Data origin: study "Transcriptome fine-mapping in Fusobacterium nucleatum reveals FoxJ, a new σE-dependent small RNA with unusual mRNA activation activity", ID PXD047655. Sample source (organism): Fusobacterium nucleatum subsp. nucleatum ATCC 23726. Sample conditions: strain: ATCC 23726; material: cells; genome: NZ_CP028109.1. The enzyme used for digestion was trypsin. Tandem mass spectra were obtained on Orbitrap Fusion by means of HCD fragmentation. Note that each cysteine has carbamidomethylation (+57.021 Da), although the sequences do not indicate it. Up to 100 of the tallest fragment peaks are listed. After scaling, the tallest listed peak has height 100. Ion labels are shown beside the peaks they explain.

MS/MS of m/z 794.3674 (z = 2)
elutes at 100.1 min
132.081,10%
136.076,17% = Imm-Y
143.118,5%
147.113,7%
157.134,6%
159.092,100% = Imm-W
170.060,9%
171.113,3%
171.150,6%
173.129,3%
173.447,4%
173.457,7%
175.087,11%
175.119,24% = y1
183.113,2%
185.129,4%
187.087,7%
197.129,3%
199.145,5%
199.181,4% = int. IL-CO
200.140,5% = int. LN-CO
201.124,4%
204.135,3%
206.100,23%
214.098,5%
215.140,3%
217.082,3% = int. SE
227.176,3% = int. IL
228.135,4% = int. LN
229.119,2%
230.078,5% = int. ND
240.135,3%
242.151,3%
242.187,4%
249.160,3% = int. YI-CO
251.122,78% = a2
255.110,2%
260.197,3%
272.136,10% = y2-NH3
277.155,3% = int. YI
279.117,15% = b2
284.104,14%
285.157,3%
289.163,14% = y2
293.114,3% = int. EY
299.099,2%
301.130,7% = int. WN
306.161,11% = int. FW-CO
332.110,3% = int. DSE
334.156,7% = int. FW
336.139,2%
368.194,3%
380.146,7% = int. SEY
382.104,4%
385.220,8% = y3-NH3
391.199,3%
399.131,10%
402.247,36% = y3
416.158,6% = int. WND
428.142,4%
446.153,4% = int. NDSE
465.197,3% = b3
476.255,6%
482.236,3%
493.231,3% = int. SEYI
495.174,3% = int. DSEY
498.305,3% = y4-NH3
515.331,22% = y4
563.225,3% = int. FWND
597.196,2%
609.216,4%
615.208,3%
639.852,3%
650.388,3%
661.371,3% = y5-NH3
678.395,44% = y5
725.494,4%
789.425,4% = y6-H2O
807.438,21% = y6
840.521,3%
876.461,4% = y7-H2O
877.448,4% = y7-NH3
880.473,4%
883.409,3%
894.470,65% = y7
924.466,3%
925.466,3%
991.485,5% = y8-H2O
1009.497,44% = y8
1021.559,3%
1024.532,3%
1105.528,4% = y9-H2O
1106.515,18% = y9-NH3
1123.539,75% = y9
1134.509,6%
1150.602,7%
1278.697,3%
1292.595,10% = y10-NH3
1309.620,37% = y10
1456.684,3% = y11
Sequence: MFWNDSEYILNR
Confidence: 0.99
Close rivals: none
Mods: none
Formula: C72H102N18O21S
Residues the ladder does not order: none